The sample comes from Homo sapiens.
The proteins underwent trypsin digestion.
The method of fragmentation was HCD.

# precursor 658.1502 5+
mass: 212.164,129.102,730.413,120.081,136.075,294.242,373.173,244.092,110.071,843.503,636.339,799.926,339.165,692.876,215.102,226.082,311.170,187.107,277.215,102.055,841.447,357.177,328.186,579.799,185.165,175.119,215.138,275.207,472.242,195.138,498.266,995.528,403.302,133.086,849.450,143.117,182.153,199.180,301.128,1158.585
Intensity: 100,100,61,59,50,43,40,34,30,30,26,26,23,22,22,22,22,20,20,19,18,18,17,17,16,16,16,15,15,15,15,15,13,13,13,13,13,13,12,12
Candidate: ENILEEFSKVTEGLVDVILYHQPDDKKK
Reliability: probable, 90%
Other possibilities: -
Monoisotopic mass: 3285.7133 Da
Error: +0.4 ppm
Bond coverage: 11 of 27
Interpreted peaks: 275.207 = y2; 403.302 = y3; 730.413 = y6; 995.528 = y8; 498.266 = y8^2+; 1158.585 = y9; 579.799 = y9^2+; 636.339 = y10^2+; 692.876 = y11^2+; 799.926 = y13^2+; 849.450 = y14^2+; 244.092 = b2; 357.177 = b3; 129.102 = y1-18; 841.447 = y7-17; 226.082 = b2-18; 339.165 = b3-18; 102.055 = a1; 187.107 = internal-VD-28; 215.102 = internal-VD; 301.128 = internal-YH; 328.186 = internal-LVD; 110.071 = imm H; 120.081 = imm F; 136.075 = imm Y